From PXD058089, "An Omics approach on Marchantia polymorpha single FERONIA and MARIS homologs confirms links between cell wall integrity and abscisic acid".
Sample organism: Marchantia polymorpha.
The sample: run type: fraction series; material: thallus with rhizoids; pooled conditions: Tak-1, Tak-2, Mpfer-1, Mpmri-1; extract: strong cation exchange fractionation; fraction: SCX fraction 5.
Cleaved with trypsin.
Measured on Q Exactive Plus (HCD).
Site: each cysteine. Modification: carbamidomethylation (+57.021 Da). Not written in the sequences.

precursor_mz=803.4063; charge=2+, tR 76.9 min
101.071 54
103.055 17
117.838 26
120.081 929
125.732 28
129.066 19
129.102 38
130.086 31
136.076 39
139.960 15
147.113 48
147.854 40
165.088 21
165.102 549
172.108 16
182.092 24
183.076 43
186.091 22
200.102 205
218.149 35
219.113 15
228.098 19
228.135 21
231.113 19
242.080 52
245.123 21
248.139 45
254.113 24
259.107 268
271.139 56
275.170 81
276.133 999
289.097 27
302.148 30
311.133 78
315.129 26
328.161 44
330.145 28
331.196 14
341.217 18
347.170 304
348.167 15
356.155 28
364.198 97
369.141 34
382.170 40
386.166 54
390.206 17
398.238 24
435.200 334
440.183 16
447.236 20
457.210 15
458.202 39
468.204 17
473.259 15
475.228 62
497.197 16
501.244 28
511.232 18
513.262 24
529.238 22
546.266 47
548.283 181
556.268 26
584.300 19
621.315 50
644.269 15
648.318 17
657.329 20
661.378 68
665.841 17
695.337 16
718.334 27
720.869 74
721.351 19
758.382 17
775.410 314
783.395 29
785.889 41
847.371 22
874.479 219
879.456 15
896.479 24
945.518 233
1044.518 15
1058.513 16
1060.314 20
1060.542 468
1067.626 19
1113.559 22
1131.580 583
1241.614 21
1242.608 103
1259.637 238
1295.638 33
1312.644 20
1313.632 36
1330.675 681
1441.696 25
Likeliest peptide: FQAQADAVNLICGAK
Confidence in the match: near certain, 99%
Alternative assignments: -
PTMs: only the fixed ones | Elemental formula: C69H112N20O22S | Explained intensity: 79% | Bond coverage: 12 of 14 | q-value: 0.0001 | Neutral mass: 1604.798 Da | Residues the ladder does not order: F1-Q2, N9-L10
What each peak is:
m/z 101.071: imm. Q
m/z 120.081: imm. F
m/z 129.066: internal GA
m/z 129.102: y1-18
m/z 130.086: y1-17
m/z 147.113: y1
m/z 172.108: internal QA-28
m/z 200.102: internal QA
m/z 218.149: y2
m/z 228.135: internal NL
m/z 248.139: a2
m/z 259.107: b2-17
m/z 271.139: internal AQA
m/z 275.170: y3
m/z 276.133: b2
m/z 289.097: internal CGA
m/z 315.129: internal QAD
m/z 328.161: internal QAQ
m/z 330.145: b3-17
m/z 341.217: internal NLI
m/z 347.170: b3
m/z 386.166: internal AQAD
m/z 398.238: internal AVNL
m/z 435.200: y4
m/z 447.236: a4
m/z 458.202: b4-17
m/z 473.259: y9^2
m/z 475.228: b4
m/z 501.244: internal NLIC
m/z 529.238: b5-17
m/z 546.266: b5
m/z 548.283: y5
m/z 621.315: y12-18^2
m/z 644.269: b6-17
m/z 657.329: y13-17^2
m/z 665.841: y13^2
m/z 720.869: y14-18^2
m/z 721.351: y14-17^2
m/z 758.382: y7-17
m/z 775.410: y7
m/z 874.479: y8
m/z 945.518: y9
m/z 1060.542: y10
m/z 1113.559: y11-18
m/z 1131.580: y11
m/z 1242.608: y12-17
m/z 1259.637: y12
m/z 1313.632: b12-18
m/z 1330.675: y13
m/z 1441.696: b14-18